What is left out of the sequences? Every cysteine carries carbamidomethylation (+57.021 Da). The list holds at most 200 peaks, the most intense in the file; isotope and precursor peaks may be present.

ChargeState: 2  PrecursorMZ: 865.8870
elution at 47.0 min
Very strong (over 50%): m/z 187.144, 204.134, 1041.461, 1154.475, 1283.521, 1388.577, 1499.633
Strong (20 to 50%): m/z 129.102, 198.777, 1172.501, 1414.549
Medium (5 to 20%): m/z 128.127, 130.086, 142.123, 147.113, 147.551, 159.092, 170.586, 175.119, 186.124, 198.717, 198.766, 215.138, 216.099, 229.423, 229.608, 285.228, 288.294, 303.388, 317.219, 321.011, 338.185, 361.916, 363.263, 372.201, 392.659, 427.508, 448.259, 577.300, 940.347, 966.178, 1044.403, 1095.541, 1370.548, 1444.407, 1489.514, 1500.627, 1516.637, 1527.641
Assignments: 147.11 y1 +K, 204.13 y2 +G, 317.22 y3 +I, 448.26 y4 +M, 577.30 y5 +E, 1041.46 y9, 1172.50 y10 +M, 1388.58 y12 +SE, 1516.64 y13 +Q, 215.14 b2 +TL, 1154.48 b10, 1283.52 b11 +E, 1414.55 b12 +M, 1527.64 b13 +I, 129.10 y1-H2O, 130.09 y1-NH3, 186.12 y2-H2O, 187.14 a2, 216.10 internal QS
Assignment: TLQSEMAQQDEMIGK with a sodium ion in place of a proton (+21.982 Da); the site is not settled
Posterior probability: 0.90

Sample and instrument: Sample from Schistosoma mansoni. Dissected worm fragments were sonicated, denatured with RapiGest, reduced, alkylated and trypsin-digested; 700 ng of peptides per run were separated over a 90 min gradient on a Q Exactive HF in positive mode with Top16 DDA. Experimental condition: material: esophageal fragment of adult worm; time: adult, 45 days after mouse infection. Digestion: trypsin. MS instrument: Q Exactive HF.